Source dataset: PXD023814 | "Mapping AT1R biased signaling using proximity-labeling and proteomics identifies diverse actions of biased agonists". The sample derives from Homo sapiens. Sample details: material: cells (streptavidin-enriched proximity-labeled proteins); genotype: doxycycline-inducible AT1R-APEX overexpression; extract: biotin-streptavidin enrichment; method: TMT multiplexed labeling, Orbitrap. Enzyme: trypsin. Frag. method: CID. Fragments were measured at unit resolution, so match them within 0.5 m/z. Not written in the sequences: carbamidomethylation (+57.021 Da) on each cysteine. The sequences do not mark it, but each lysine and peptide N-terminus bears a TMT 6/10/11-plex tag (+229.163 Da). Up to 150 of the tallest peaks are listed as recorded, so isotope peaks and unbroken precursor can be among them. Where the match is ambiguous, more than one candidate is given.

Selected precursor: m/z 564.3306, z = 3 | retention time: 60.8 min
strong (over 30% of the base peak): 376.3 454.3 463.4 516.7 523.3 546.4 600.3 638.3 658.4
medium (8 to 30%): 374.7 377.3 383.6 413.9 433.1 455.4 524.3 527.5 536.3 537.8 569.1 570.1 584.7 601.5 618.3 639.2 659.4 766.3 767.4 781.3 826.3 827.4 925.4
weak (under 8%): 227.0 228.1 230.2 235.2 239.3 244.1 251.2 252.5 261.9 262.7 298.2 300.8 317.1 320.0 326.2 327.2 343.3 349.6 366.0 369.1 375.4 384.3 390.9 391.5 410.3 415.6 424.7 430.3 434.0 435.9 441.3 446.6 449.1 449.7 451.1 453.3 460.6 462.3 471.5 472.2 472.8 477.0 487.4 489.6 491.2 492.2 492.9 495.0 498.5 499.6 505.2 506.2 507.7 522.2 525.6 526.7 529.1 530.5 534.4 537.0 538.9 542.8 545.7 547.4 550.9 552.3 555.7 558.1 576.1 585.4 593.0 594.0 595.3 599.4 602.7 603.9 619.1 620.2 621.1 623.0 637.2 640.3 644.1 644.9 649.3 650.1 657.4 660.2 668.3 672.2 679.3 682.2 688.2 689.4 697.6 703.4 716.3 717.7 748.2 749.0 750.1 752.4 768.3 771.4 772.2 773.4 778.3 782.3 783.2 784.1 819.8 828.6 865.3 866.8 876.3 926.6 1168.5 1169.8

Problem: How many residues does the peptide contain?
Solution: It has 11 residues.

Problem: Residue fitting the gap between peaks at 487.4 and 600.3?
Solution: The peaks are 112.9 apart, matching leucine or isoleucine (L/I) with residue mass 113.1.

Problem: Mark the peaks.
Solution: y1 376.3, y1 M+1 377.3, y4^2+ 383.6, b6^2+ 413.9, b2 430.3, y5^2+ 433.1, b7-18^2+ 454.3, b7^2+ 463.4, b3 487.4, y2 523.3, y2 M+1 524.3, b8^2+ 527.5, y7-17^2+ or y7-18^2+ 537.8, y7^2+ 546.4, b9^2+ 584.7, b4 600.3, b4 M+1 601.5, y3 638.3, y3 M+1 639.2, b10^2+ 658.4, y4 766.3, y4 M+1 767.4, b6 826.3, b6 M+1 827.4, b7 925.4

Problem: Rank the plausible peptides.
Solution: SIGIPEVQDFK (confident)

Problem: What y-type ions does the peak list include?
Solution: y1, y2, y3, y4, y5 and y7.